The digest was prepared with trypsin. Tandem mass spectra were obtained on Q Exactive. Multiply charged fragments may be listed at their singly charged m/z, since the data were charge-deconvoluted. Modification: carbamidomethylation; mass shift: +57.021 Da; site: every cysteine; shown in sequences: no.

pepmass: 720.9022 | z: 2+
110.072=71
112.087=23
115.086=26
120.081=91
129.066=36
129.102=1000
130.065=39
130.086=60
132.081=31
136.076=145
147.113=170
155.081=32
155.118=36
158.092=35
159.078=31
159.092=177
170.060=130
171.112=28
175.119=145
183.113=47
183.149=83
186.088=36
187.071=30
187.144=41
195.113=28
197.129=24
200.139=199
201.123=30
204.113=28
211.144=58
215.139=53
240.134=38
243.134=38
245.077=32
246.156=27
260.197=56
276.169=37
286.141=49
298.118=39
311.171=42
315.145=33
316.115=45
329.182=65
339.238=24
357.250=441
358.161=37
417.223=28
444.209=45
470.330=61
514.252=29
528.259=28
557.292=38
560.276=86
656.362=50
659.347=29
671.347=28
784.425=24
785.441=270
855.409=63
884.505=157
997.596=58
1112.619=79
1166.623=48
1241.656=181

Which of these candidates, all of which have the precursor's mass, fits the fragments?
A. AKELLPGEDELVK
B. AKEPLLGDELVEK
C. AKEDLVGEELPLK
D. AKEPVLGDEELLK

Answer: C

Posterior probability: 99%
Assigned peaks: 129.102 = y1-H2O, 357.250 = y3, 785.441 = y7, 200.139 = b2, 1241.656 = y11, 147.113 = y1, 884.505 = y8, 1112.619 = y10, 329.182 = b3, 470.330 = y4, 130.086 = y1-NH3, 997.596 = y9, 260.197 = y2, 656.362 = b6, 286.141 = internal VGE, 183.113 = b2-NH3, 444.209 = b4, 316.115 = internal GEE, 311.171 = b3-H2O, 557.292 = b5, 358.161 = internal EDL, 339.238 = y3-H2O